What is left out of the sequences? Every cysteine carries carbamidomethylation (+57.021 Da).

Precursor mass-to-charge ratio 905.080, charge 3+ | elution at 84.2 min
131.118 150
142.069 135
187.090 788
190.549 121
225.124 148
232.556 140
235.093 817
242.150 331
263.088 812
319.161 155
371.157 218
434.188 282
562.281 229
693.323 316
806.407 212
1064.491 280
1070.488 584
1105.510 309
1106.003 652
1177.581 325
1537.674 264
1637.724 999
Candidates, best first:
1) MMLQATGETITEDDIEELMKDGDK (confidence 90%)
Mods: none; Elemental formula: C111H185N27O45S3; Theoretical neutral mass: 2712.2180 Da; Explained intensity: 65%; Backbone bonds with an ion: 9 of 23; Protein: Troponin C, slow skeletal and cardiac muscles (Tnnc1, P19123); Position in protein: 119-142; Organism: Mus musculus; Neutral mass: 2712.218 Da
Assigned peaks:
a2: 235.093
int(LQ): 242.150
b2: 263.088
y3: 319.161
y4: 434.188
y5: 562.281
y6: 693.323
y7: 806.407
y9: 1064.491
y20(2+): 1105.510
y20(2+) isotope: 1106.003
y14: 1637.724

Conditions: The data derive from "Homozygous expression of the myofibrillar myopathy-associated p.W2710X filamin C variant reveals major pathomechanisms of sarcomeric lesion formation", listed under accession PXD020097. Source organism: Mus musculus. The sample: material: soleus muscle fiber sarcoplasm, laser-microdissected; extract: tryptic digest. Proteins were proteolysed with trypsin. Source instrument: Q Exactive.